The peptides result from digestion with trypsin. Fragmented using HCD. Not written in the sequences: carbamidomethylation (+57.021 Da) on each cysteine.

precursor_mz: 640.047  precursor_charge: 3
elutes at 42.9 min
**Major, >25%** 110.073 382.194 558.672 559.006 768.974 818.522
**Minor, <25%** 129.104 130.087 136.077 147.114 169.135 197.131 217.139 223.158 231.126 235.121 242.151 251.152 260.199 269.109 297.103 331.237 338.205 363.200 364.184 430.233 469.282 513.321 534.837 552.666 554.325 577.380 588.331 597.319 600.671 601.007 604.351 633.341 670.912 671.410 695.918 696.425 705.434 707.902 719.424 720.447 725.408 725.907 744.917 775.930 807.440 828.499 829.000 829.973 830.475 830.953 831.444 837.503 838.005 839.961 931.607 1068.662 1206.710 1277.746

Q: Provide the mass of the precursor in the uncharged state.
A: 1917.119 Da. Working: subtract the proton mass 1.00728 from the m/z, then multiply by 3.

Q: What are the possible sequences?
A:
#1 IMHPVSGKHILQFVAIK, firm, 99%

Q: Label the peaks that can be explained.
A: 110.073 immonium H, 129.104 y1-18, 130.087 y1-17, 147.114 y1, 169.135 internal-PV-28, 197.131 internal-PV, 217.139 a2, 223.158 internal-HI-28, 235.121 internal-HP, 242.151 internal-LQ, 251.152 internal-HI, 260.199 y2, 269.109 internal-MH, 331.237 y3, 364.184 b3-18, 382.194 b3, 469.282 internal-PVSGK, 534.837 y9^2+, 558.672 y15^3+, 559.006 y15^3+ isotope, 577.380 y5, 670.912 y12^2+, 671.410 y12^2+ isotope, 705.434 y6, 720.447 y13^2+, 744.917 b13^2+, 768.974 y14^2+, 818.522 y7, 828.499 y15-18^2+, 829.000 y15-18^2+ isotope, 829.973 b15^2+, 830.475 b15^2+ isotope, 837.503 y15^2+, 838.005 y15^2+ isotope, 931.607 y8, 1068.662 y9